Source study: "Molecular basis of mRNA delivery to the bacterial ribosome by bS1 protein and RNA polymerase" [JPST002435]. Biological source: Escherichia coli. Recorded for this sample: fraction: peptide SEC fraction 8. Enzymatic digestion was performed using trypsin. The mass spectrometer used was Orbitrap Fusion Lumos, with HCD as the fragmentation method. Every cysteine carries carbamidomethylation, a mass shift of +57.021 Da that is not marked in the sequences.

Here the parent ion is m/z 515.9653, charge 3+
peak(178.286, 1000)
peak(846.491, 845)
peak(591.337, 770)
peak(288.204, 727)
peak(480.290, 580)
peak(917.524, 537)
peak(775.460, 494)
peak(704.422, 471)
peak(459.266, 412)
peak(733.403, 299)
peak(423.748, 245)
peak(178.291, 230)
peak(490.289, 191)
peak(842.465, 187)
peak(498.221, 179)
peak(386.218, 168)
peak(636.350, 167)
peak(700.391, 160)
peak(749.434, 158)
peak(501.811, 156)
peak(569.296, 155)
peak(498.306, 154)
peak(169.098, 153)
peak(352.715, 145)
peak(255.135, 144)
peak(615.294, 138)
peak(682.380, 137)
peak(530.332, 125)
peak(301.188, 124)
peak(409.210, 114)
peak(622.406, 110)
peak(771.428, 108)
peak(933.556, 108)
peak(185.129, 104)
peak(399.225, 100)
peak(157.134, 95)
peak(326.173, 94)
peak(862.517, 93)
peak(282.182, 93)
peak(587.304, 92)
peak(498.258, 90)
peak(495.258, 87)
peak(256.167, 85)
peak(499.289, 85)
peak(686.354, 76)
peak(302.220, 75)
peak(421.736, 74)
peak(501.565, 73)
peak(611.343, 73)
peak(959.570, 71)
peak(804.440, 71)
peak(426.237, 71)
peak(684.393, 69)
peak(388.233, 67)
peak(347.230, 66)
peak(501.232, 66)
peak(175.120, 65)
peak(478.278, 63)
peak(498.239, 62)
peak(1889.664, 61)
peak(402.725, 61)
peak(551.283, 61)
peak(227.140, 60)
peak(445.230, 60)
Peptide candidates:
- AALE[+14.0157]STLAAITE[+14.0157]SLK: 90%
Mods: methylation on E4 and methylation on E12 | Mass error: +5.1 ppm | Cleavages seen: 9 of 14 | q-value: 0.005 | From protein: DNA-binding protein HU-alpha (hupA, P0ACF2) | Protein's organism: Escherichia coli | Measured neutral mass: 1544.874 Da | Order taken from the database: A1-L3, S5-T6, S13-K15
Explained peaks:
peak(178.286, 1000) = ?
peak(846.491, 845) = y8+
peak(591.337, 770) = y5+
peak(288.204, 727) = ?
peak(480.290, 580) = y9++
peak(917.524, 537) = ?
peak(775.460, 494) = y7+
peak(704.422, 471) = y6+
peak(459.266, 412) = ?
peak(733.403, 299) = ?
peak(423.748, 245) = y8++
peak(178.291, 230) = ?
peak(490.289, 191) = y4+
peak(842.465, 187) = b9+
peak(498.221, 179) = ?
peak(386.218, 168) = ?
peak(636.350, 167) = ?
peak(700.391, 160) = b7+
peak(749.434, 158) = ?
peak(501.811, 156) = ?
peak(569.296, 155) = b6-H2O+
peak(498.306, 154) = ?
peak(169.098, 153) = ?
peak(352.715, 145) = y6++
peak(255.135, 144) = ?
peak(615.294, 138) = ?
peak(682.380, 137) = b7-H2O+
peak(530.332, 125) = ?
peak(301.188, 124) = ?
peak(409.210, 114) = ?
peak(622.406, 110) = ?
peak(771.428, 108) = b8+
peak(933.556, 108) = ?
peak(185.129, 104) = internal-AL
peak(399.225, 100) = b4+
peak(157.134, 95) = internal-AL-CO
peak(326.173, 94) = ?
peak(862.517, 93) = ?
peak(282.182, 93) = ?
peak(587.304, 92) = b6+
peak(498.258, 90) = ?
peak(495.258, 87) = ?
peak(256.167, 85) = b3+
peak(499.289, 85) = ?
peak(686.354, 76) = ?
peak(302.220, 75) = ?
peak(421.736, 74) = ?
peak(501.565, 73) = ?
peak(611.343, 73) = ?
peak(959.570, 71) = ?
peak(804.440, 71) = ?
peak(426.237, 71) = ?
peak(684.393, 69) = ?
peak(388.233, 67) = y7++
peak(347.230, 66) = y3+
peak(501.232, 66) = ?
peak(175.120, 65) = ?
peak(478.278, 63) = ?
peak(498.239, 62) = ?
peak(1889.664, 61) = ?
peak(402.725, 61) = ?
peak(551.283, 61) = ?
peak(227.140, 60) = ?
peak(445.230, 60) = internal-LE[+14.0157]ST